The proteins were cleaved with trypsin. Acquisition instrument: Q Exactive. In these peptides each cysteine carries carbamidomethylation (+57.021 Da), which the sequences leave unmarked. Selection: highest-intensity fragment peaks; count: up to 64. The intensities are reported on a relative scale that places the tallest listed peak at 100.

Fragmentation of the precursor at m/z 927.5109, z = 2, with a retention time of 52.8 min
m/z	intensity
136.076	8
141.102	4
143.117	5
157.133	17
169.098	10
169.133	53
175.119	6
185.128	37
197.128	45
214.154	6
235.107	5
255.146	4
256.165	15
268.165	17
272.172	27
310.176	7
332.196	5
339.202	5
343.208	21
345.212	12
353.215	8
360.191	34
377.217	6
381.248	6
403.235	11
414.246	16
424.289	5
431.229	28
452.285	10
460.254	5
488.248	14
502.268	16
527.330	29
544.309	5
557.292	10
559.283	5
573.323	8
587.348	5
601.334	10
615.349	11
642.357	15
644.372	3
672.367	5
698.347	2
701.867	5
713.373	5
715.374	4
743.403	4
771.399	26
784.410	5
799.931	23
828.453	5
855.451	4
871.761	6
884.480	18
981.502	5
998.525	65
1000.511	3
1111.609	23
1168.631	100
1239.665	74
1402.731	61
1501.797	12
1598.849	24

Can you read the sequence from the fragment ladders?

The precursor is at m/z 927.5109, its charge is 2+, and its neutral mass is 1853.007 Da.

y-ion series, C-terminus onward, starting at 19.018 (water plus a proton):
y1 175.119: +156.101 = R
y2 272.172: +97.053 = P
y3 343.208: +71.036 = A
y4 414.246: +71.038 = A
y5 527.330: +113.084 = L/I
y6 642.357: +115.027 = D
y7 771.399: +129.042 = E
y8 884.480: +113.081 = L/I
y9 998.525: +114.045 = N
y10 1111.609: +113.084 = L/I
y11 1168.631: +57.022 = G
y12 1239.665: +71.034 = A
y13 1402.731: +163.066 = Y
y14 1501.797: +99.066 = V
y15 1598.849: +97.052 = P
From the end of the y ladder to the whole peptide (MH+): 255.17 = a gap that could be R + V

b-ion series, N-terminus onward, starting at 1.007 (a proton):
b2 185.128: +184.121 = a gap that could be A + L/I
b3 256.165: +71.037 = A
b4 353.215: +97.050 = P
b5 452.285: +99.070 = V
b6 615.349: +163.064 = Y
b ion 743.403: +128.054 = a gap that could be Q, or A + G

These singly charged ions give only part of the sequence: [184.121]APVYAGLNLEDLAAPR. I and L are not distinguished.

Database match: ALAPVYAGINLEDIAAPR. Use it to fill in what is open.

184.121 Da is AL, whose residues add up to 184.121.
Its calculated mass is 1853.005 Da, and the precursor gives 1853.007.

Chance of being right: 0.99
Annotated peaks: 136.076 -> Imm-Y | 141.102 -> int(AP-CO) | 157.133 -> a2 | 169.098 -> int(AP) | 169.133 -> int(PV-CO) | 175.119 -> y1 | 185.128 -> b2 | 197.128 -> int(PV) | 235.107 -> int(YA) | 255.146 -> y2-NH3 | 256.165 -> b3 | 268.165 -> int(APV) | 272.172 -> y2 | 343.208 -> y3 | 353.215 -> b4 | 360.191 -> int(PVY) | 381.248 -> int(LAPV) | 414.246 -> y4 | 424.289 -> a5 | 431.229 -> int(APVY) | 452.285 -> b5 | 488.248 -> int(PVYAG) | 527.330 -> y5 | 601.334 -> int(PVYAGI) | 615.349 -> b6 | 642.357 -> y6 | 701.867 -> y13++ | 743.403 -> b8 | 771.399 -> y7 | 799.931 -> y15++ | 884.480 -> y8 | 981.502 -> y9-NH3 | 998.525 -> y9 | 1111.609 -> y10 | 1168.631 -> y11 | 1239.665 -> y12 | 1402.731 -> y13 | 1501.797 -> y14 | 1598.849 -> y15